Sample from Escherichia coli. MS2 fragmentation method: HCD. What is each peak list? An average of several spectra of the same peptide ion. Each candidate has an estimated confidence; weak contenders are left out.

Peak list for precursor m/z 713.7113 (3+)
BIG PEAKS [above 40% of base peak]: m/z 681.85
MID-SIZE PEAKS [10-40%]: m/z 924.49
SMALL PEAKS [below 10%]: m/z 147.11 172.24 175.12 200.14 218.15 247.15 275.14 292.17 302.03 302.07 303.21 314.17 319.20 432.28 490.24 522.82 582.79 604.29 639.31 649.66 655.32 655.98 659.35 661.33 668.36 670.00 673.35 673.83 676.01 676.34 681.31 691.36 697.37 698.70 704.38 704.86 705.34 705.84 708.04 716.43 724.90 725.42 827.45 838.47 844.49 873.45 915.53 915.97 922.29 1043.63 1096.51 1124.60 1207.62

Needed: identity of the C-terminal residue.
K = lysine.

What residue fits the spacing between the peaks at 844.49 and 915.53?
The residue matching the gap of 71.04 is alanine (A), residue mass 71.04.

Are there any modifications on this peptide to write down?
No reportable modification.

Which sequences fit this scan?
YKGDNINGAYKAQGVQLTAK, 99%

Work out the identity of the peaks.
147.11: y1, 200.14: y2-H2O, 218.15: y2, 275.14: b2-NH3, 292.17: b2, 319.20: y3, 432.28: y4, 604.29: b11-NH3²⁺, 639.31: b12-H2O²⁺, 659.35: y13-NH3²⁺, 673.35: b6-H2O, 708.04: precursor-NH3³⁺, 716.43: y7, 724.90: y14²⁺, 827.45: y8-NH3, 838.47: y16²⁺, 844.49: y8, 915.53: y9, 915.97: y18-NH3²⁺, 924.49: y18²⁺, 1043.63: y10, 1096.51: b10

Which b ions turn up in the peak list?
b2 and b10.

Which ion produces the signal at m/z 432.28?
The ion y4 gives the peak at m/z 432.28; it corresponds to the last 4 residues (LTAK), charge 1+.